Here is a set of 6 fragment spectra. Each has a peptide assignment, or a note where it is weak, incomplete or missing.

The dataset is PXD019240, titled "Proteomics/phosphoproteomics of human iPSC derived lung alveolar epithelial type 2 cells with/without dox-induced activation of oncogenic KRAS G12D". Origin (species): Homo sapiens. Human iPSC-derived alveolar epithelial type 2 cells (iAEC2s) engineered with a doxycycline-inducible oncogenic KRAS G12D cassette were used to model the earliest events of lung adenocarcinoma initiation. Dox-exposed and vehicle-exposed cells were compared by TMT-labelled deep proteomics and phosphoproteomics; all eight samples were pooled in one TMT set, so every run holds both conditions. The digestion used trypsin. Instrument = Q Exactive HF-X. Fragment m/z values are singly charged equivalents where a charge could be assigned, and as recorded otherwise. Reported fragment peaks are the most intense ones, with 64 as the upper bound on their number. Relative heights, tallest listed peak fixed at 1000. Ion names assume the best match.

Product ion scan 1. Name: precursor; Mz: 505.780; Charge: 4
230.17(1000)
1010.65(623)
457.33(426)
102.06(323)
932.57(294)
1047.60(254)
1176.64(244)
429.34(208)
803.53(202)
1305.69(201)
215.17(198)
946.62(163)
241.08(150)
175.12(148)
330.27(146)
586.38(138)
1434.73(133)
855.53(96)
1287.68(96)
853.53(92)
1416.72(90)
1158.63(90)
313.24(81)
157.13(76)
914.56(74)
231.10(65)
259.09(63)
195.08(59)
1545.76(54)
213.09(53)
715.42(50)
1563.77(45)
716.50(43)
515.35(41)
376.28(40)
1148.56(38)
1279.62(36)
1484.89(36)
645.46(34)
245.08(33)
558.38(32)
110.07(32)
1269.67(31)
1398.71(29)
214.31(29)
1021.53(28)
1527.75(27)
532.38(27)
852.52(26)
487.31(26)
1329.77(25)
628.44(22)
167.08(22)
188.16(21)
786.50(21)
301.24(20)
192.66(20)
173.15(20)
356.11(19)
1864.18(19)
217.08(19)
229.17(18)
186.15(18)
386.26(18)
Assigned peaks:
175.12 y1
532.38 y2
645.46 y3
716.50 y4
803.53 y5
932.57 y6
1047.60 y7
1176.64 y8
1305.69 y9
1434.73 y10
1563.77 y11
457.33 b2
586.38 b3
715.42 b4
515.35 y2-NH3
628.44 y3-NH3
786.50 y5-NH3
914.56 y6-H2O
1158.63 y8-H2O
1287.68 y9-H2O
1416.72 y10-H2O
1545.76 y11-H2O
330.27 a1
429.34 a2
558.38 a3
217.08 int. ES
231.10 int. EE-CO
241.08 int. EE-H2O
245.08 int. ED
259.09 int. EE
102.06 imm(E)
230.17 cleaved tag
Assignment: (+229.16)-KVEEEEDESALK(+229.16)R (0.70) / K(+229.16)VEEEEDESALK(+229.16)R (0.25)
Too few site-determining ions to place the modification firmly.

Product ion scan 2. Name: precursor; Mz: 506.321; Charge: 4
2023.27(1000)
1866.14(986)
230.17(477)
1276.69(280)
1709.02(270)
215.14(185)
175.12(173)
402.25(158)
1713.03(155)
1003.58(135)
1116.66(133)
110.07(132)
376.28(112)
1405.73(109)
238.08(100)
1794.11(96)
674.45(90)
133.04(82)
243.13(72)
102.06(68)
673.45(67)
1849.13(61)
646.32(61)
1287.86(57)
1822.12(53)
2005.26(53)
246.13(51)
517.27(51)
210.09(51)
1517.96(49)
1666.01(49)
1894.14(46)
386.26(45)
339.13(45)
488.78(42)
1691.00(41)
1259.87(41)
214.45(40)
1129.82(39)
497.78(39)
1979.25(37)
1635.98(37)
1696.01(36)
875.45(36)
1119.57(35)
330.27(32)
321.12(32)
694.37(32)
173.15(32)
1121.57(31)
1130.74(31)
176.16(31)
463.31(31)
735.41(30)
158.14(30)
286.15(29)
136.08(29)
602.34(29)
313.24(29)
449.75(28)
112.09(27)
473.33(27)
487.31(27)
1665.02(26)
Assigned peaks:
376.28 y1
735.41 y4
1287.86 b5
1517.96 b7
487.31 y2-H2O
1259.87 a5
102.06 imm(E)
230.17 cleaved tag
Assignment: (+229.16)-LK(+229.16)K(+229.16)TETQ(+0.98)EK(+229.16) (0.35) / something unlisted (0.65)

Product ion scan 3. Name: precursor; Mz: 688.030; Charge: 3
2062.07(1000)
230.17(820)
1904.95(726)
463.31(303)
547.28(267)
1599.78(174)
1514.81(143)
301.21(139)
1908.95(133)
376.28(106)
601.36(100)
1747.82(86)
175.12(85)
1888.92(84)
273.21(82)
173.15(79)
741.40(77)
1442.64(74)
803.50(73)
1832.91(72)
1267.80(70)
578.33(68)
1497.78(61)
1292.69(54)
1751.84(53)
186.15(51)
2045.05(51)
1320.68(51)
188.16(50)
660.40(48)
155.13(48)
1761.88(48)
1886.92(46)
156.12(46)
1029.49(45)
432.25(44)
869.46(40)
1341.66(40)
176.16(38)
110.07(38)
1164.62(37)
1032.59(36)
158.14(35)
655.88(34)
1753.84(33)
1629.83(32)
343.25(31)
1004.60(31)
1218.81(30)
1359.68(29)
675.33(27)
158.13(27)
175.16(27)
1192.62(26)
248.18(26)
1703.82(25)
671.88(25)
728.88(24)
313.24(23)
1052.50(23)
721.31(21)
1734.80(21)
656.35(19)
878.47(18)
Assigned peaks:
376.28 y1
463.31 y2
578.33 y3
741.40 y4
869.46 y5
1029.49 y6
1514.81 y8
1629.83 y9
301.21 b1
432.25 b2
547.28 b3
675.33 b4
1032.59 b5
1192.62 b6
1320.68 b7
1497.78 y8-NH3
273.21 a1
1004.60 a5
1164.62 a6
1292.69 a7
230.17 cleaved tag
Assignment: (+229.16)-AMDQK(+229.16)C(+57.02)QYDSK(+229.16) as its M+1 isotope (0.99)
Cleavages seen: 10 of 10

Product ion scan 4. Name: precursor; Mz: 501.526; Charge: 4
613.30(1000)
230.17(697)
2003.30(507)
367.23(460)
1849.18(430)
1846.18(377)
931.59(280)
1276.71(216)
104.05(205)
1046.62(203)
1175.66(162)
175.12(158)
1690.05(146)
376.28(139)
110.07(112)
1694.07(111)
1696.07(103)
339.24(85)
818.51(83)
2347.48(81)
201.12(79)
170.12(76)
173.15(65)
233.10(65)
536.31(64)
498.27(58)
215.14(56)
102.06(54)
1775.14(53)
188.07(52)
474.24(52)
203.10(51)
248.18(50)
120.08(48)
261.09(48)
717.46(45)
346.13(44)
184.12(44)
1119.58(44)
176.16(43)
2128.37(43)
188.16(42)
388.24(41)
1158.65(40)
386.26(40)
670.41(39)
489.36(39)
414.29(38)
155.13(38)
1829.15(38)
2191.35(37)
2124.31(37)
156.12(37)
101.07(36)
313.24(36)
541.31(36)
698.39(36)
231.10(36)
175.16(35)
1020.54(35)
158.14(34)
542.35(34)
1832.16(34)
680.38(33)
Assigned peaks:
175.12 y1
717.46 y4
818.51 y5
931.59 y6
1046.62 y7
1175.66 y8
1276.71 y9
367.23 b1
184.12 b1++
498.27 b2
613.30 b3
339.24 a1
203.10 int. TE-CO
215.14 int. IT
231.10 int. TE
346.13 int. TED
102.06 imm(E)
104.05 imm(M)
110.07 imm(H)
230.17 cleaved tag
Assignment: (+229.16)-HMDITEDLTNK(+229.16)AR as its M+1 isotope (0.99)
Cleavages seen: 10 of 12

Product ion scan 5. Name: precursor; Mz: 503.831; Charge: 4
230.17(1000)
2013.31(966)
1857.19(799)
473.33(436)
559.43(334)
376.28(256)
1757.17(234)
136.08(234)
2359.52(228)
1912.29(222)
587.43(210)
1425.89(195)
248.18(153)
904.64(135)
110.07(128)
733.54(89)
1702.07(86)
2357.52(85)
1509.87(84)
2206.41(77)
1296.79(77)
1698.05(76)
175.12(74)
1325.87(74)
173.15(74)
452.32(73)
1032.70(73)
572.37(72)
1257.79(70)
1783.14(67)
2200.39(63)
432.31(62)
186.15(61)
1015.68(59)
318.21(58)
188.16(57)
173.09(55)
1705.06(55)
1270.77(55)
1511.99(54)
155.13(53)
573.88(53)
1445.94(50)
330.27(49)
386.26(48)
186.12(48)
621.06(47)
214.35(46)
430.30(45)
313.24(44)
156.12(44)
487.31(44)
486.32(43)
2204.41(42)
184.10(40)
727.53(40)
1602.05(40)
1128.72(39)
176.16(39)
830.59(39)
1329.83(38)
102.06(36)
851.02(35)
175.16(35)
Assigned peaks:
376.28 y1
473.33 y2
830.59 y3
1257.79 y7
1425.89 y9
587.43 b1
559.43 a1
727.53 a3
230.17 cleaved tag
Assignment: (+229.16)-K(+229.16)PAGAAK(+100.02)K(+229.16)PK(+229.16) (0.80) / something unlisted (0.20)

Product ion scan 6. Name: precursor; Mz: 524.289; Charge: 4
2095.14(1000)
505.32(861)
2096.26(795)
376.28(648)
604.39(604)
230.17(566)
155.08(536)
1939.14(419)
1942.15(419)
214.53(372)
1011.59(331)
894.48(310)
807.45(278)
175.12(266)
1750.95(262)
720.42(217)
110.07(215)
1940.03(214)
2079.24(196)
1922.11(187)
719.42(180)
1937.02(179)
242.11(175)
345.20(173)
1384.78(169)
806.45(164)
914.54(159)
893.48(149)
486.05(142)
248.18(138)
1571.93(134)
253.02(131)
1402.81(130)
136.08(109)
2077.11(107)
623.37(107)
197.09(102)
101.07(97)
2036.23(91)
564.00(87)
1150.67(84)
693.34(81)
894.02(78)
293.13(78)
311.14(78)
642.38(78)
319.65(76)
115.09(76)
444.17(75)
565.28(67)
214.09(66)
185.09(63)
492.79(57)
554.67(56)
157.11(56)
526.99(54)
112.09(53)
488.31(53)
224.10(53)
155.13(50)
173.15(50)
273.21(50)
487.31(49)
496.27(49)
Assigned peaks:
175.12 y1
914.54 y8
1011.59 y9
345.20 b1
565.28 b3
693.34 b4
157.11 y1-H2O
1150.67 y10-NH3
1384.78 y12-NH3
101.07 imm(Q)
110.07 imm(H)
112.09 imm(R-NH3)
136.08 imm(Y)
230.17 cleaved tag
Assignment: (+229.16)-N(+0.98)GYQPHRPPGGGGGK(+229.16)R (0.90)
Cleavages seen: 6 of 15